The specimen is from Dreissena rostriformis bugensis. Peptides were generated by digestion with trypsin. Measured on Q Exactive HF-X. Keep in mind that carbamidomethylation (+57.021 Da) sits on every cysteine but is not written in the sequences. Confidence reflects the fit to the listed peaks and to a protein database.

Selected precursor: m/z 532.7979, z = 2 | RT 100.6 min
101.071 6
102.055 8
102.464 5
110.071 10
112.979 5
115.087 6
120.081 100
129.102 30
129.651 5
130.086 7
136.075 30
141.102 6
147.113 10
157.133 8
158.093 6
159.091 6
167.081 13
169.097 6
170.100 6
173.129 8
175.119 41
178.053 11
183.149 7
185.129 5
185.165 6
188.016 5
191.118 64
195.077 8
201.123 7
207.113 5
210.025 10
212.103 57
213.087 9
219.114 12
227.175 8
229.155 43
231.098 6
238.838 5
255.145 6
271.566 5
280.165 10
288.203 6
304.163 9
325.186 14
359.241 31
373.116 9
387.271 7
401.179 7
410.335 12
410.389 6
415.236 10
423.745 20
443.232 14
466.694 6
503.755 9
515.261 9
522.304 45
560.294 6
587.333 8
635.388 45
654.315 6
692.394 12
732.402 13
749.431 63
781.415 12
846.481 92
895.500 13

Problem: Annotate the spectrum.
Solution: imm(F) at 120.081, imm(Y) at 136.075, int(AI-CO) at 157.133, y1-NH3 at 158.093, y1 at 175.119, int(AI) at 185.129, a2 at 191.118, int(PN) at 212.103, b2 at 219.114, y2 at 288.203, int(PNL) at 325.186, y3 at 359.241, y7-NH3^2 at 415.236, y7^2 at 423.745, y4 at 522.304, y5 at 635.388, y6-NH3 at 732.402, y6 at 749.431, y7 at 846.481

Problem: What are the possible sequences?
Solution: AFPNLYAIR [very strong]

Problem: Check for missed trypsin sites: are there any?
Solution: No missed sites.

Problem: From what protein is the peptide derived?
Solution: Metallo-beta-lactamase domain-containing protein (DPMN_170180, A0A9D4DXD6, Dreissena polymorpha), residues 250 to 258.